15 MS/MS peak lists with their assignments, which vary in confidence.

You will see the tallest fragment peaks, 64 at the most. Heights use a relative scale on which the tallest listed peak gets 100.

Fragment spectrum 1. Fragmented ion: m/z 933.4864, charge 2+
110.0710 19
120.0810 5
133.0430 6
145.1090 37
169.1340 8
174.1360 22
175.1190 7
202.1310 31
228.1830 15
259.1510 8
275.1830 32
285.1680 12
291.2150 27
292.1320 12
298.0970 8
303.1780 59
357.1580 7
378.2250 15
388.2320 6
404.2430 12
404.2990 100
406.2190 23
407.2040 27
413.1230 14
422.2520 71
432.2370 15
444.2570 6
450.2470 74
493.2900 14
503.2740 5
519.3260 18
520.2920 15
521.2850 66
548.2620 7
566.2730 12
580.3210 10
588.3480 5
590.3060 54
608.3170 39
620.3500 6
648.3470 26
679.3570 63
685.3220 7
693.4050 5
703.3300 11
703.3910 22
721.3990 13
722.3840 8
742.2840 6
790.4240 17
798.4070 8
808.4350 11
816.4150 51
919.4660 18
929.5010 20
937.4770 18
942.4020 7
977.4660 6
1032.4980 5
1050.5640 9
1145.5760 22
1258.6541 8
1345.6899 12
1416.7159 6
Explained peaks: 110.07 (imm H), 120.08 (imm F), 133.04 (imm C(cam)), 145.11 (cleaved tag), 174.14 (a1), 202.13 (b1), 275.18 (a2), 285.17 (b2-H2O), 298.10 (int HC[Carbamidomethyl]), 303.18 (b2), 388.23 (int DK[iTRAQ4plex]), 404.30 (y2), 413.12 (int HC[Carbamidomethyl]D), 422.25 (a3), 432.24 (b3-H2O), 450.25 (b3), 493.29 (a4), 503.27 (b4-H2O), 519.33 (y3), 521.29 (b4), 548.26 (int C[Carbamidomethyl]DK[iTRAQ4plex]), 580.32 (a5), 590.31 (b5-H2O), 608.32 (b5), 679.36 (y4), 685.32 (int HC[Carbamidomethyl]DK[iTRAQ4plex]), 693.41 (a6), 703.39 (b6-H2O), 721.40 (b6), 790.42 (b7-H2O), 798.41 (y5-H2O), 808.44 (b7), 816.42 (y5), 919.47 (b8-H2O), 929.50 (y6), 937.48 (b8), 1050.56 (b9), 1145.58 (y8), 1258.65 (y9), 1345.69 (y10), 1416.72 (y11)
Top hit: [iTRAQ4plex]-GTFASLSELHC[Carbamidomethyl]DK[iTRAQ4plex]L [99%]
Formula: C76[13C]6H132N20[15N]2O25S | Error: -0.8 ppm

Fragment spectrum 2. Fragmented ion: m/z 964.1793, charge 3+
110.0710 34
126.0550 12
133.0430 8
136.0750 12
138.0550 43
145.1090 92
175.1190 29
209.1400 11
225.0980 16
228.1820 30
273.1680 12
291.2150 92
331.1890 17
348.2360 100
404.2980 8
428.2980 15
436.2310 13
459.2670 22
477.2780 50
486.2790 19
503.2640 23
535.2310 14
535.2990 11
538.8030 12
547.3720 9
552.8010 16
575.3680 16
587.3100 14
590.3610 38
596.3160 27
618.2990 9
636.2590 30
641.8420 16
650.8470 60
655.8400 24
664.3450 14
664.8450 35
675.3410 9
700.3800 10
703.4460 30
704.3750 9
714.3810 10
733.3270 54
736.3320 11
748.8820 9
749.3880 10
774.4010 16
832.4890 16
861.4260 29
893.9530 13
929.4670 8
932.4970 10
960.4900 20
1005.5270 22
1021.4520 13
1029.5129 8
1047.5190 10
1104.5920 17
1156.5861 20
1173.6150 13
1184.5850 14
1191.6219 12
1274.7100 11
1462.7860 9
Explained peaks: 110.07 (imm H), 145.11 (cleaved tag), 225.10 (int SH), 291.22 (y1), 331.19 (b1), 348.24 (y2), 459.27 (y3-H2O), 477.28 (y3), 503.26 (b6 2+), 552.80 (b7 2+), 587.31 (b8-H2O 2+), 590.36 (y4), 596.32 (b8 2+), 618.30 (b4), 655.84 (b9-H2O 2+), 664.85 (b9 2+), 703.45 (y5), 714.38 (b10 2+), 733.33 (b5), 748.88 (b11-H2O 2+), 749.39 (b11-NH3 2+), 832.49 (y6), 893.95 (b15 2+), 929.47 (b16 2+), 1005.53 (b6), 1104.59 (b7), 1173.62 (b8-H2O), 1191.62 (b8), 1274.71 (y12), 1462.79 (y14)
Top hit: [iTRAQ4plex]-WGTEDK[iTRAQ4plex]VSHVSTGGGASLELLEGK[iTRAQ4plex] at M+1 [99%]
Formula: C118[13C]9H205N32[15N]3O41

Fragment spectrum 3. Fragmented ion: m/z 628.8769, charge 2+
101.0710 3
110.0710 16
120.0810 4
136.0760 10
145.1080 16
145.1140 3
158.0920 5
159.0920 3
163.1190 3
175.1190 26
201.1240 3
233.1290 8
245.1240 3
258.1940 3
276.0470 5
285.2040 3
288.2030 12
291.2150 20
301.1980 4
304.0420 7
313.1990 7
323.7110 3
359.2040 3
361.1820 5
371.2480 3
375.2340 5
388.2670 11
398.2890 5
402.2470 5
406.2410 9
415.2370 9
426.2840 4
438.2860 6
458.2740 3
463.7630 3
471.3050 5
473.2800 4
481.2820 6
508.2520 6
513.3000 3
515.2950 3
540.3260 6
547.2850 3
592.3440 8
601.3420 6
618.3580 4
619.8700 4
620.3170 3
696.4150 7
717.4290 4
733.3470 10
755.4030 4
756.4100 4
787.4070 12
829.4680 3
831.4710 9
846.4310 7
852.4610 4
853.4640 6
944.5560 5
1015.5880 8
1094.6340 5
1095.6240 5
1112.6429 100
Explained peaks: 145.11 (cleaved tag), 158.09 (y1-NH3), 175.12 (y1), 245.12 (y2-NH3), 285.20 (a2), 313.20 (b2), 398.29 (a3), 426.28 (b3), 540.33 (b4), 618.36 (y6), 619.87 (parent-H2O 2+), 696.42 (b6), 717.43 (y7), 831.47 (y8), 944.56 (y9), 1015.59 (y10)
Top hit: [iTRAQ4plex]-PAINVGLSVSR [99%]
Formula: C52[13C]3H97N16[15N]O16 | Error: +1.8 ppm

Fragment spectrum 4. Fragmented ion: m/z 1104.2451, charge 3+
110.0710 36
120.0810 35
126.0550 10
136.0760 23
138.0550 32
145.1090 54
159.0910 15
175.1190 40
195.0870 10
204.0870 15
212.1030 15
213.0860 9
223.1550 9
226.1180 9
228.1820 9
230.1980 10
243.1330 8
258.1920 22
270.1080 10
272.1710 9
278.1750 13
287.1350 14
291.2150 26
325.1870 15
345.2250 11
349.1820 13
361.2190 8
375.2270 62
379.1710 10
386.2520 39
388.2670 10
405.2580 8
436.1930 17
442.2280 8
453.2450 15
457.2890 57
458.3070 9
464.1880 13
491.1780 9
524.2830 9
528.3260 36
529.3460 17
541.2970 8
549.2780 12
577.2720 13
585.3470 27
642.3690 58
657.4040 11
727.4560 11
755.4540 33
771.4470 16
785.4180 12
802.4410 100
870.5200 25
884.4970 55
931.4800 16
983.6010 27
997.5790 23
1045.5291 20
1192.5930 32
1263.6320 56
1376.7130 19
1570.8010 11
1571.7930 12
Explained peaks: 110.07 (imm H), 120.08 (imm F), 145.11 (cleaved tag), 175.12 (y1), 195.09 (int GH), 213.09 (int PD), 230.20 (a1), 243.13 (int IE), 258.19 (b1), 270.11 (int GPD), 325.19 (int GIGP), 361.22 (y3), 386.25 (b2), 442.23 (int PGSSL), 457.29 (b3), 528.33 (b4), 541.30 (int PGSSLV), 585.35 (b5), 642.37 (b6), 727.46 (a7), 755.45 (b7), 785.42 (y8-NH3), 802.44 (y8), 884.50 (b8), 931.48 (y9), 997.58 (b9), 1045.53 (y10), 1192.59 (y11), 1263.63 (y12), 1376.71 (y13), 1570.80 (y15), 1571.79 (y15 isotope)
Top hit: [iTRAQ4plex]-IQAAGGIELFVGGIGPDGHIAFNEPGSSLVSR at M+1 [99%]
Formula: C145[13C]3H233N40[15N]O45

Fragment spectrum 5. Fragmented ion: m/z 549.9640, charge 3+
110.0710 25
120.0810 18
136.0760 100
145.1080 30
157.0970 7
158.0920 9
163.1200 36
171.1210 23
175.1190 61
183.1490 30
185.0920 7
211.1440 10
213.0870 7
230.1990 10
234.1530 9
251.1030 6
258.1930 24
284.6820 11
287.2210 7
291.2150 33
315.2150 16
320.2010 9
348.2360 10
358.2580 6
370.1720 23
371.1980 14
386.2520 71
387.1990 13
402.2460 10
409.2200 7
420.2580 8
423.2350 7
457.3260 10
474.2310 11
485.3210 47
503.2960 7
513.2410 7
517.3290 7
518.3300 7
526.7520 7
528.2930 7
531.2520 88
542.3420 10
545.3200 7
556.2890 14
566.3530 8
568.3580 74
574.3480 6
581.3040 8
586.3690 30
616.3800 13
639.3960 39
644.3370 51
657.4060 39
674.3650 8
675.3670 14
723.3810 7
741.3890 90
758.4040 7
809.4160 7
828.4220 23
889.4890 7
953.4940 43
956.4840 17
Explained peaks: 136.08 (imm Y), 145.11 (cleaved tag), 157.10 (int SP-CO), 158.09 (y1-NH3), 175.12 (y1), 183.15 (int PL-CO), 185.09 (int SP), 211.14 (int PL), 213.09 (int PD), 251.10 (int YS), 287.22 (a2), 315.22 (b2), 358.26 (a3), 370.17 (y3-NH3), 371.20 (y7 2+), 386.25 (b3), 387.20 (y3), 457.33 (a4), 474.23 (y4), 485.32 (b4), 513.24 (y5-H2O), 531.25 (y5), 568.36 (b5-H2O), 586.37 (b5), 639.40 (b6-H2O), 644.34 (y6), 657.41 (b6), 723.38 (y7-H2O), 741.39 (y7), 828.42 (y8), 889.49 (b8-H2O)
Top hit: [iTRAQ4plex]-GIAVTAYSPLGSPDR [99%]
Formula: C70[13C]3H118N19[15N]O23 | Error: -2.9 ppm

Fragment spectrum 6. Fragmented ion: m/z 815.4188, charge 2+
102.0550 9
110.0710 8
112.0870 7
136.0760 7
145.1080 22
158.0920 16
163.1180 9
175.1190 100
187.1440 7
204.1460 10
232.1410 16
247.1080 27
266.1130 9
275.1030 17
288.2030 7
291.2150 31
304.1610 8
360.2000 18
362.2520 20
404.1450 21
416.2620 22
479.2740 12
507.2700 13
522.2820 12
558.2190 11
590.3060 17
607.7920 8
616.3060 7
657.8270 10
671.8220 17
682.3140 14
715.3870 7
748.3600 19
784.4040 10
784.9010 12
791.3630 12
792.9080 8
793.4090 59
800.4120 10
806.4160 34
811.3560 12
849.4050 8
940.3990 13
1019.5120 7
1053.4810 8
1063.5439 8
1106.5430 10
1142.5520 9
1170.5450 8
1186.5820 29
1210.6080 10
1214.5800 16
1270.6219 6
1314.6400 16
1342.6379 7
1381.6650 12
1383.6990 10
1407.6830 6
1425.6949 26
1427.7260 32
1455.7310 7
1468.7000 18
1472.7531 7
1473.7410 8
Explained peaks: 112.09 (imm R-NH3), 145.11 (cleaved tag), 158.09 (y1-NH3), 175.12 (y1), 204.15 (a1), 232.14 (b1), 288.20 (y2), 360.20 (b2), 416.26 (y3), 479.27 (a3), 507.27 (b3), 590.31 (b4-H2O), 791.36 (y7-NH3), 806.42 (parent-H2O 2+), 1106.54 (y10-NH3), 1186.58 (a10), 1214.58 (b10), 1314.64 (a11), 1342.64 (b11), 1381.67 (y12-NH3), 1427.73 (a12), 1455.73 (b12)
Top hit: [iTRAQ4plex]-SQFTITPGSEQIR, carrying a sodium ion in place of a proton (+21.982 Da) at an undetermined site [90%]

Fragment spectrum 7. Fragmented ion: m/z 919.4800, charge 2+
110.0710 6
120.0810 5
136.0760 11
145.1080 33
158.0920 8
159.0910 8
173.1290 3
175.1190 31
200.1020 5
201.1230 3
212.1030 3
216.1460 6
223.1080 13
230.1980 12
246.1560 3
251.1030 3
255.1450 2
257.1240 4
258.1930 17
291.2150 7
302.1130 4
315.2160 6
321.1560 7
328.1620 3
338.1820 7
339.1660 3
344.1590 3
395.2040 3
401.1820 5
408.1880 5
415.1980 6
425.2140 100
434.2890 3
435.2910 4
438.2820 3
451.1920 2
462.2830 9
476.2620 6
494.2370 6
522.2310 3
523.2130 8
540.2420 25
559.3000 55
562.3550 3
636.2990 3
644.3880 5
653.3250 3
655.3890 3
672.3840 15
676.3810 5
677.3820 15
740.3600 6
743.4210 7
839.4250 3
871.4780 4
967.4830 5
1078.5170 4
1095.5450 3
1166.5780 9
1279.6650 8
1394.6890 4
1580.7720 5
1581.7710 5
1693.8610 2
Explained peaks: 136.08 (imm Y), 145.11 (cleaved tag), 158.09 (y1-NH3), 159.09 (imm W), 173.13 (int SL-CO), 175.12 (y1), 200.10 (int AQ), 201.12 (int SL), 223.11 (int SY-CO), 230.20 (a1), 251.10 (int SY), 257.12 (int QQ), 258.19 (b1), 302.11 (int WD), 321.16 (y2-NH3), 328.16 (int AQQ), 338.18 (y2), 408.19 (y3-NH3), 415.20 (int WDL), 425.21 (y3), 522.23 (y4-H2O), 523.21 (y4-NH3), 540.24 (y4), 559.30 (b3), 636.30 (y5-NH3), 644.39 (a4), 653.33 (y5), 672.38 (b4), 740.36 (y6), 743.42 (b5), 839.43 (y7), 871.48 (b6), 967.48 (y8), 1078.52 (y9-NH3), 1095.55 (y9), 1166.58 (y10), 1279.67 (y11), 1394.69 (y12), 1580.77 (y13), 1581.77 (y13 isotope)
Top hit: [iTRAQ4plex]-IWDLAQQVSLN[Deamidated]SYR [99%]
Formula: C80[13C]3H128N21[15N]O25 | Error: -2.0 ppm

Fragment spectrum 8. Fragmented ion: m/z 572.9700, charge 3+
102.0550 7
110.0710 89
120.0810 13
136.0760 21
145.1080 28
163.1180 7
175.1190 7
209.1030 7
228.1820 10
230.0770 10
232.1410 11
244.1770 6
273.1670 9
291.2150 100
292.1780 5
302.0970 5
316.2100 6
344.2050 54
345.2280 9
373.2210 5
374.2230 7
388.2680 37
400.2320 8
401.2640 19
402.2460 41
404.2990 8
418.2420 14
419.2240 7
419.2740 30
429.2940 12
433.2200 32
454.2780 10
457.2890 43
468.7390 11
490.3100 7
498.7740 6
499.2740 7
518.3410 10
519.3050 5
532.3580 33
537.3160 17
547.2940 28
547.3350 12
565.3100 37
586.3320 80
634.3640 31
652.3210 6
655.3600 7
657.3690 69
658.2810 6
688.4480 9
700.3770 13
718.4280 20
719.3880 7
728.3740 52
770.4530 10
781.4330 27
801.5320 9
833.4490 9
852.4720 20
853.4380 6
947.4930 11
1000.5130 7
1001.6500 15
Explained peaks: 110.07 (imm H), 120.08 (imm F), 136.08 (imm Y), 145.11 (cleaved tag), 209.10 (int HA), 244.18 (b1), 291.22 (y1), 400.23 (b3-H2O), 401.26 (y2-H2O), 402.25 (y2-NH3), 418.24 (b3), 419.27 (y2), 433.22 (b6 2+), 468.74 (b7 2+), 490.31 (y3), 537.32 (a4), 547.34 (y4), 565.31 (b4), 634.36 (y5), 700.38 (a5), 728.37 (b5), 781.43 (y6), 852.47 (y7)
Top hit: [iTRAQ4plex]-VSSFYHAFSGAQK[iTRAQ4plex] [99%]
Formula: C74[13C]6H117N19[15N]2O21 | Error: +0.4 ppm

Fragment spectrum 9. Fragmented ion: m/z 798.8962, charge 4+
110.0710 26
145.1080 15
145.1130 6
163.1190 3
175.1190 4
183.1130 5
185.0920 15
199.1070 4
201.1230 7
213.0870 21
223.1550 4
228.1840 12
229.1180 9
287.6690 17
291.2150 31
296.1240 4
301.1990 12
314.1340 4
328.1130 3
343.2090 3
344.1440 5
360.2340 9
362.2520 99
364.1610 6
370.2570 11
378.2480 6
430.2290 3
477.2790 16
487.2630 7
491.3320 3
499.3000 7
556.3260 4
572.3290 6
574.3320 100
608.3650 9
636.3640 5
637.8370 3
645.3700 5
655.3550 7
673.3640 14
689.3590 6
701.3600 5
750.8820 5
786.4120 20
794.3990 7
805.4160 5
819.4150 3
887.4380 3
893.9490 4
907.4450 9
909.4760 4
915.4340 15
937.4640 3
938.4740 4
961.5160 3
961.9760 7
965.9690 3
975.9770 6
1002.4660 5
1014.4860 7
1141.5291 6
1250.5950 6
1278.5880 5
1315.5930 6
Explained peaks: 110.07 (imm H), 145.11 (cleaved tag), 185.09 (int DP-CO), 199.11 (int PT), 201.12 (a2), 213.09 (int DP), 229.12 (b2), 287.67 (y4 2+), 291.22 (y1), 296.12 (int DPT-H2O), 314.13 (int DPT), 328.11 (int DDP), 344.14 (b3), 360.23 (int SK[iTRAQ4plex]), 362.25 (y2), 364.16 (int PEH), 370.26 (int K[iTRAQ4plex]P), 477.28 (y3), 499.30 (int K[iTRAQ4plex]PE), 556.33 (y4-H2O), 574.33 (y4), 673.36 (int PTDSK[iTRAQ4plex]), 689.36 (y5), 786.41 (y6), 794.40 (parent-H2O 4+), 909.48 (y13-H2O 2+), 915.43 (int PEDWDK[iTRAQ4plex]), 965.97 (b14 2+), 1014.49 (b15 2+)
Top hit: IDDPTDSK[iTRAQ4plex]PEDWDK[iTRAQ4plex]PEHIPDPDAK[iTRAQ4plex] [90%]
Formula: C132[13C]9H214N33[15N]3O48 | Error: -2.1 ppm

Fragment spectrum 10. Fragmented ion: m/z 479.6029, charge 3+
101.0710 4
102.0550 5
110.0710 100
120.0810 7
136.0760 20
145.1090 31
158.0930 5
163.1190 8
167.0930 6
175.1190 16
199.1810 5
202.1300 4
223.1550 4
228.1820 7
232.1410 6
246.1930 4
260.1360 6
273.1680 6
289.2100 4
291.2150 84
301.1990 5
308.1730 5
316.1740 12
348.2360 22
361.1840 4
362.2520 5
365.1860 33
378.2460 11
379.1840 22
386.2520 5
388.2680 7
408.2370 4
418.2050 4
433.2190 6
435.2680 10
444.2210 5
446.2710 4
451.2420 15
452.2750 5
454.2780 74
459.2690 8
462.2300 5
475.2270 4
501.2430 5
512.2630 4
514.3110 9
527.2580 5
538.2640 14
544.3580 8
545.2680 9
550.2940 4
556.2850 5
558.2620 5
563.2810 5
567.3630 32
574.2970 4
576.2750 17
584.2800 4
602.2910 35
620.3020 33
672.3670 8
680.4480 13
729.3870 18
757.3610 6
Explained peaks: 110.07 (imm H), 136.08 (imm Y), 145.11 (cleaved tag), 232.14 (a1), 260.14 (b1), 291.22 (y1), 308.17 (int GHL), 361.18 (b2), 379.18 (b6 2+), 444.22 (b3-H2O), 454.28 (y2), 462.23 (b3), 545.27 (b4-H2O), 563.28 (b4), 567.36 (y3), 602.29 (b5-H2O), 620.30 (b5), 680.45 (y4), 757.36 (b6)
Top hit: [iTRAQ4plex]-S[Formyl]TTTGHLIYK[iTRAQ4plex] [65%]; or [iTRAQ4plex]-ST[Formyl]TTGHLIYK[iTRAQ4plex] [25%]
The peaks do not settle the modification site.

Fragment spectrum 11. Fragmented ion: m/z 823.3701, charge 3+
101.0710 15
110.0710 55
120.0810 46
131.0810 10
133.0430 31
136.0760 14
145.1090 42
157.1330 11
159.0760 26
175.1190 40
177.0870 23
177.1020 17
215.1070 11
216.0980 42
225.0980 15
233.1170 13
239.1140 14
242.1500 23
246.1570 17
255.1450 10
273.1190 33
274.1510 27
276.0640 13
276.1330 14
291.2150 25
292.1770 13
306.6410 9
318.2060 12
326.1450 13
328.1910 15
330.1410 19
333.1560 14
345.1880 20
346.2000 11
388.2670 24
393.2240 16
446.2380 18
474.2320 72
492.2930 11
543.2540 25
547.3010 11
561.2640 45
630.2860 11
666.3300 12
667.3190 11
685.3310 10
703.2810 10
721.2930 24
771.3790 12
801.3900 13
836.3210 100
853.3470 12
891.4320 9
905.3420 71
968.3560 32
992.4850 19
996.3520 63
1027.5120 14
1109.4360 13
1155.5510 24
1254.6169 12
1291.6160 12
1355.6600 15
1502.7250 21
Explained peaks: 101.07 (imm Q), 110.07 (imm H), 120.08 (imm F), 133.04 (imm C(cam)), 145.11 (cleaved tag), 159.08 (y2-H2O), 177.09 (y2), 216.10 (y3-H2O), 225.10 (int HS), 239.11 (int TH), 242.15 (int LQ), 246.16 (a1), 273.12 (y4-H2O), 274.15 (b1), 276.06 (int C[Carbamidomethyl]D), 276.13 (int FQ), 326.15 (int THS), 330.14 (y5-H2O), 333.16 (int QGF), 345.19 (b2), 446.24 (a3), 474.23 (b3), 543.25 (b4-H2O), 561.26 (b4), 667.32 (y8-H2O), 685.33 (y8), 703.28 (b5-H2O), 721.29 (b5), 836.32 (b6), 968.36 (a7), 996.35 (b7), 1027.51 (y11), 1109.44 (b8)
Top hit: [iTRAQ4plex]-EAESC[Carbamidomethyl]DC[Carbamidomethyl]LQGFQLTHSLGGGTG [99%]
Formula: C98[13C]3H158N29[15N]O38S2 | Error: +0.8 ppm

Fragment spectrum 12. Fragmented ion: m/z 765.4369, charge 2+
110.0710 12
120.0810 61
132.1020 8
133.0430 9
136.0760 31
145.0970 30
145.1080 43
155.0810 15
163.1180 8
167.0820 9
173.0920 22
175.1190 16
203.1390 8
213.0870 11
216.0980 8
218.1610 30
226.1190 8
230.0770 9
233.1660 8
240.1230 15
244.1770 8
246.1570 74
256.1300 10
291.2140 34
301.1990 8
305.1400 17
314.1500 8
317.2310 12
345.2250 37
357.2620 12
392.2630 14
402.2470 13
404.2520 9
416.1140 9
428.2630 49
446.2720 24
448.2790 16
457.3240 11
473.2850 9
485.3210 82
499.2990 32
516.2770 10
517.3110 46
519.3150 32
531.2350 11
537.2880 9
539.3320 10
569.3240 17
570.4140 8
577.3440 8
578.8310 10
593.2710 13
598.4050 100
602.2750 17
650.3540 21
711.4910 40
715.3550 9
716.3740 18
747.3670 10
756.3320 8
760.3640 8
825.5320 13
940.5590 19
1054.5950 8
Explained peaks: 132.10 (y1), 145.11 (cleaved tag), 203.14 (y2), 244.18 (b1), 357.26 (b2), 457.32 (a3), 485.32 (b3), 570.41 (a4), 598.41 (b4), 711.49 (b5), 825.53 (b6), 940.56 (b7), 1054.60 (b8)
Top hit: [iTRAQ4plex]-VLQLINDNTATAL [99%]
Formula: C64[13C]3H116N17[15N]O22 | Error: +0.6 ppm

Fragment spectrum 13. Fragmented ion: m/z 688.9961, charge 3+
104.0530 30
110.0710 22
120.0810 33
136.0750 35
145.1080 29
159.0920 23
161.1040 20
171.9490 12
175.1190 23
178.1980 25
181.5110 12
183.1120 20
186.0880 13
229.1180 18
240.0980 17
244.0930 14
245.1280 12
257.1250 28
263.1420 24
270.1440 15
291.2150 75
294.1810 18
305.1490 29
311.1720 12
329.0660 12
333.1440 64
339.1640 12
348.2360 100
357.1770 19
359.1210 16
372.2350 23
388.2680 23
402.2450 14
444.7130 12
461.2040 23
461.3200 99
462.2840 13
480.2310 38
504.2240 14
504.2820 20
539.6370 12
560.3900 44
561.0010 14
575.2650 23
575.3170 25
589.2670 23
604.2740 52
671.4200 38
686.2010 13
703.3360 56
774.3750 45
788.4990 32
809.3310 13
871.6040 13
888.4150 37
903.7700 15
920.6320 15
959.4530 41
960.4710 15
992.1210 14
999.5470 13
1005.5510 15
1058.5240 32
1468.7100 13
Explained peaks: 104.05 (imm M), 145.11 (cleaved tag), 263.14 (y2), 604.27 (b5), 703.34 (b6), 774.38 (b7), 888.42 (b8), 959.45 (b9), 1058.52 (b10)
Top hit: [iTRAQ4plex]-AEGSDVANAVLDGADC[Carbamidomethyl]IML [90%]
Formula: C82[13C]3H141N22[15N]O32S2 | Error: +1.9 ppm

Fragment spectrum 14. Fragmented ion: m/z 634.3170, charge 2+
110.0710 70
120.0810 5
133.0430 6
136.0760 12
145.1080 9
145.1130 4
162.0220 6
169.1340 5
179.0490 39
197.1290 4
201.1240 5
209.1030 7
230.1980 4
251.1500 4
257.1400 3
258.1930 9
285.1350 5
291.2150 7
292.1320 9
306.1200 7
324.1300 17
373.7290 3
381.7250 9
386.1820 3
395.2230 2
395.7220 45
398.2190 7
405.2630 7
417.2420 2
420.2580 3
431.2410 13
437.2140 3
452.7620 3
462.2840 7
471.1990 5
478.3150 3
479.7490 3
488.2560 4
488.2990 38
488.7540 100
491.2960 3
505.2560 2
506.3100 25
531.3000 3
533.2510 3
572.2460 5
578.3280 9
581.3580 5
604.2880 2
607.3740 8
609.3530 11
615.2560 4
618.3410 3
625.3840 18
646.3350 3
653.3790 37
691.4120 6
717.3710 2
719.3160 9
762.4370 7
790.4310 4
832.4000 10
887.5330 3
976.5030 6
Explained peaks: 110.07 (imm H), 120.08 (imm F), 133.04 (imm C(cam)), 145.11 (cleaved tag), 179.05 (y1), 209.10 (int HA), 230.20 (a1), 257.14 (int FH-CO), 258.19 (b1), 285.14 (int FH), 292.13 (y2), 324.13 (int HAD), 386.18 (int TFH), 395.72 (b5 2+), 405.26 (b2), 431.24 (b6 2+), 437.21 (int HADI), 471.20 (int FHAD), 478.32 (a3), 479.75 (b7-H2O 2+), 488.30 (b3-H2O), 488.75 (b7 2+), 506.31 (b3), 533.25 (int FTFH), 615.26 (y5), 625.38 (a4), 653.38 (b4), 762.44 (a5), 790.43 (b5), 976.50 (b7)
Top hit: [iTRAQ4plex]-LFTFHADIC[Carbamidomethyl] [99%]
Formula: C56[13C]3H86N13[15N]O15S | Error: +0.4 ppm

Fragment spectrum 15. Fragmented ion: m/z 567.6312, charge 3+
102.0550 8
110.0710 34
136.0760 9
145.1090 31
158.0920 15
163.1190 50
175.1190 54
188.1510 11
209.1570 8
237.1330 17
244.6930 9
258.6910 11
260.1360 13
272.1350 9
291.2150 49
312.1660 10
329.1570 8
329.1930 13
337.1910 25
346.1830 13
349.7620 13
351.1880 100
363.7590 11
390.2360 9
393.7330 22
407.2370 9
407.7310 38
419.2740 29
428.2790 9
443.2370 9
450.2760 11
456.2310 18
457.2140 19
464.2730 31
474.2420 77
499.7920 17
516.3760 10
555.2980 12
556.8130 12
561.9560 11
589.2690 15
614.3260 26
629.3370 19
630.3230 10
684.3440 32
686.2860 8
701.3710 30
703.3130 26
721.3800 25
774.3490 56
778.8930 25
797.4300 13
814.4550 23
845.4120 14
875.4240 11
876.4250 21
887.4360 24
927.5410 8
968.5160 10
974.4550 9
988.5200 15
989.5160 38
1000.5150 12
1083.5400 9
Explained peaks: 102.06 (imm E), 145.11 (cleaved tag), 158.09 (y1-NH3), 175.12 (y1), 237.13 (b3 2+), 260.14 (b1), 272.14 (y2-NH3), 329.16 (y3-NH3), 346.18 (y3), 351.19 (b5 2+), 407.73 (b6 2+), 456.23 (b3-NH3), 457.21 (y4-NH3), 464.27 (b7 2+), 474.24 (y4), 499.79 (b8 2+), 555.30 (b4-NH3), 556.81 (b9 2+), 561.96 (parent-NH3 3+), 589.27 (y5), 614.33 (b10 2+), 684.34 (b5-NH3), 686.29 (y6-NH3), 701.37 (b5), 703.31 (y6), 721.38 (y13 2+), 774.35 (y7), 797.43 (b6-NH3), 814.46 (b6), 887.44 (y8), 927.54 (b7), 1000.52 (y9)
Top hit: [iTRAQ4plex]-N[Deamidated]GRVEIIANDQGNR [99%]
Formula: C66[13C]3H117N24[15N]O25 | Error: -0.3 ppm

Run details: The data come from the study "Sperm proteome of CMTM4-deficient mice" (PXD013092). The sample derives from Mus musculus. Conditions of this sample: material: sperm; itraq mix: Cmtm4 knockout and wild type. Proteins were subjected to digestion with trypsin. MS/MS acquired on Q Exactive.